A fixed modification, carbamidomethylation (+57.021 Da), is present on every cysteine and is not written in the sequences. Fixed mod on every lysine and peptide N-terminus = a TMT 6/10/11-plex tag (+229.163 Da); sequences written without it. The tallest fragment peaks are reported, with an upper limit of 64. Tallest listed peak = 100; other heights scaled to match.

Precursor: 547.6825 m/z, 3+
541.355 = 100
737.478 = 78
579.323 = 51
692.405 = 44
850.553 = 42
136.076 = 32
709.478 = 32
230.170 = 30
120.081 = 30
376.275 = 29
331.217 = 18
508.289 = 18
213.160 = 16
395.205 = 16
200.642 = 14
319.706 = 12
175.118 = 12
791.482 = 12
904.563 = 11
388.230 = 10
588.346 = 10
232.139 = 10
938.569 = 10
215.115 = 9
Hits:
* TPLPVLVLALYGR [0.99]
Modifications: only the fixed ones; Elemental formula: C76[13C]4H134N17[15N]O18; Theoretical neutral mass: 1640.0228 Da; Precursor mass error: +1.7 ppm; Intensity explained: 82%; Backbone bonds with an ion: 10 of 12; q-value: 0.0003; Protein's organism: Felis catus; Order taken from the database: P2-L3, P4-V5
Matched peaks: 136.076 [imm. Y], 175.118 [y1], 213.160 [VL internal], 215.115 [y2-NH3], 230.170 [tag ion], 232.139 [y2], 331.217 [b1], 395.205 [y3], 508.289 [y4], 541.355 [b3], 579.323 [y5], 692.405 [y6], 709.478 [a5], 737.478 [b5], 791.482 [y7], 850.553 [b6], 904.563 [y8]

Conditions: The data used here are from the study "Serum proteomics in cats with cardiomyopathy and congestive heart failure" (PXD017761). Species of origin: Felis catus. The sample: material: serum. Enzyme used for proteolysis: trypsin. Measured on Q Exactive.